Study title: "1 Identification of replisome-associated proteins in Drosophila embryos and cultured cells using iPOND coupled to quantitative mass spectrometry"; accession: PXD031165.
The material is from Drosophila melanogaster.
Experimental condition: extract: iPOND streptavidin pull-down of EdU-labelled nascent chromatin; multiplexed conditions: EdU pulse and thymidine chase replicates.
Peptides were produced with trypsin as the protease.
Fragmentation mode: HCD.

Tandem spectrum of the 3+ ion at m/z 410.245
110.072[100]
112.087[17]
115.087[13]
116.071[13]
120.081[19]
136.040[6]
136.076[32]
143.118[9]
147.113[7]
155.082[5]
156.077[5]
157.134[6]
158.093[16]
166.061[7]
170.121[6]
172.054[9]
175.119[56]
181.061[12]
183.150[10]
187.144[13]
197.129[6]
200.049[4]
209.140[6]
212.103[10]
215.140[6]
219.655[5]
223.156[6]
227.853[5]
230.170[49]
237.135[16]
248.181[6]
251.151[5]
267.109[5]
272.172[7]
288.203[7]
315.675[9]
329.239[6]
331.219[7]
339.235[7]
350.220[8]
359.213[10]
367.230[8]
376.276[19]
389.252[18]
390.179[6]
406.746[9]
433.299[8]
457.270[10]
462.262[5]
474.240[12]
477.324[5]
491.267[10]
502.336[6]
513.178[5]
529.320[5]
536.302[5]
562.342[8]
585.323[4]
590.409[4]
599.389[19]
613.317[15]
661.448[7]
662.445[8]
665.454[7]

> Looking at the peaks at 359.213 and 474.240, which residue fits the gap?
gap=115.027; residue=aspartate (D); residue mass=115.027

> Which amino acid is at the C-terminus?
Arginine, R.

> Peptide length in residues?
Length: 8 residues.

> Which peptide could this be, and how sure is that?
- [+229.1629]-EDRPITIR	very strong, 99%

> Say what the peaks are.
175.119 [y1], 230.170 [intact tag], 599.389 [y5], 389.252 [y3], 112.087 [imm. R-NH3], 158.093 [y1-NH3], 613.317 [b3-NH3], 474.240 [b2], 359.213 [b1], 315.675 [b3++], 331.219 [a1], 288.203 [y2], 502.336 [y4], 462.262 [b6-H2O++]